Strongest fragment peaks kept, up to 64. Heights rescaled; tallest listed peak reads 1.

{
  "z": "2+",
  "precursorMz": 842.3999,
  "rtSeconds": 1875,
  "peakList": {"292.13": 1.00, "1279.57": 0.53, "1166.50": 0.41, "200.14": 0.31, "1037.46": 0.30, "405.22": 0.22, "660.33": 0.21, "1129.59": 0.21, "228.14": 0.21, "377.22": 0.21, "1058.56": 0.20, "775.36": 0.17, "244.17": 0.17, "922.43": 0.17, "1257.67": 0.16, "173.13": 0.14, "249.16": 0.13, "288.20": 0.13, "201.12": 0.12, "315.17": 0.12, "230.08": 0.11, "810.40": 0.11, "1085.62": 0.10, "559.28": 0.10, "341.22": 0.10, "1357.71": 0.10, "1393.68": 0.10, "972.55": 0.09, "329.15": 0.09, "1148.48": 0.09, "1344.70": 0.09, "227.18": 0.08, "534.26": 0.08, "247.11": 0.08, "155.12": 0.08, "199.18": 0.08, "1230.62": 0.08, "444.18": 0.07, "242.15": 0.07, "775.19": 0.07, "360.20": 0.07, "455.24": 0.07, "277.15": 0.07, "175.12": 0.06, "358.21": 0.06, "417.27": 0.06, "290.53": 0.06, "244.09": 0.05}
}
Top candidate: GAYILEDFDTSNNPK
ID confidence: confident
PTMs: none
Formula: C74H110N18O27
Calculated monoisotopic mass: 1682.7788 Da
Mass error: +3.8 ppm
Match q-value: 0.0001
Observed mass: 1682.785 Da
Residues whose order the peaks leave open: G1-Y3, S11-N12, P14-K15
Peak labels:
244.17 y2
358.21 y3
559.28 y5
660.33 y6
775.36 y7
922.43 y8
1037.46 y9
1166.50 y10
1279.57 y11
292.13 b3
405.22 b4
1148.48 y10-H2O
377.22 a4
199.18 int IL-CO
227.18 int IL
249.16 int YI-CO
277.15 int YI

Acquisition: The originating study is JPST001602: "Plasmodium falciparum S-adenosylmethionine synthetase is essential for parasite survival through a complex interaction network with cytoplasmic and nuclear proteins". Conditions of this sample: organism: Plasmodium falciparum; strain: NF54; extract: streptavidin pull-down of biotinylated proteins; method: nanoLC-MS/MS Orbitrap Exploris 480 DDA positive mode. The proteins had been digested by trypsin. Fragmentation technique: HCD.